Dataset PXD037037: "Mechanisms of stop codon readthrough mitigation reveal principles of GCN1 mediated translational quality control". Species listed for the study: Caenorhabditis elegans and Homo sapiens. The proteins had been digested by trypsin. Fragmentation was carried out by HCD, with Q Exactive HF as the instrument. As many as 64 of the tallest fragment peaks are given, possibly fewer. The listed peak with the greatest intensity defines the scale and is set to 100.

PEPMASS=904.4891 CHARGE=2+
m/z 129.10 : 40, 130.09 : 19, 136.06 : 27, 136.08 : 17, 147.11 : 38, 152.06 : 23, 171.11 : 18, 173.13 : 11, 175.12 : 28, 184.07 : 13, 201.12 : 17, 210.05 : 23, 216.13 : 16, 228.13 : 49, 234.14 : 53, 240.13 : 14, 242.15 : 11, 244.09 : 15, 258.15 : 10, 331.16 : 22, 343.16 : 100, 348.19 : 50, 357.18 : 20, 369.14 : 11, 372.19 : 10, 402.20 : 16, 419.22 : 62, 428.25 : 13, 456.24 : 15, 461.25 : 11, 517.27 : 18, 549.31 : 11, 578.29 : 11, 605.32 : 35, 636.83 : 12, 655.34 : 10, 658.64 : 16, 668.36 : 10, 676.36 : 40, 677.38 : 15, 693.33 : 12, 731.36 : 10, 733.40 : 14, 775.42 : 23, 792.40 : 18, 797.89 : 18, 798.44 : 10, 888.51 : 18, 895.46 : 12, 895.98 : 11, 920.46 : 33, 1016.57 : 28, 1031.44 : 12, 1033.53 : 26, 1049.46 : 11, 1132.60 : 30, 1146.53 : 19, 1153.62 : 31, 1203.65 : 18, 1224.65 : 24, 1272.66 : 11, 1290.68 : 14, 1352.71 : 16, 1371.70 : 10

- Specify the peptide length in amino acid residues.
  17 amino acid residues.

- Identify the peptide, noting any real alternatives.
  {"VQDIQAHQLVASVANSK": 0.99}

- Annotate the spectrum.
  y1 (147.11), y2 (234.14), y3 (348.19), y4 (419.22), y6 (605.32), y7 (676.36), y8 (775.42), y9 (888.51), y10 (1016.57), y11 (1153.62), y12 (1224.65), y13 (1352.71), y14++ (733.40), b2 (228.13), b3 (343.16), b4 (456.24), b6 (655.34), b7 (792.40), b8 (920.46), b9 (1033.53), b9++ (517.27), b10 (1132.60), b11 (1203.65), b12 (1290.68), y1-H2O (129.10), y1-NH3 (130.09), y2-H2O (216.13), y3-NH3 (331.16), y4-NH3 (402.20), y13-NH3++ (668.36), b12-H2O (1272.66), b12-H2O++ (636.83), a4 (428.25), precursor-H2O++ (895.46), precursor-NH3++ (895.98), int VA (171.11), int VAS-H2O (240.13), int IQ (242.15), int QD (244.09), int VAS (258.15), int QDI (357.18), int SVAN (372.19)

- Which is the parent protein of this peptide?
  E3 UFM1-protein ligase 1 homolog (ufl-1, Q17750, Caenorhabditis elegans), residues 490 to 506.

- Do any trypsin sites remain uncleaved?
  There are none.

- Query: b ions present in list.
  b2, b3, b4, b6, b7, b8, b9, b10, b11 and b12.

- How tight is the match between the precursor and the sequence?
  Error in ppm: +2.7 (calculated m/z 904.4867).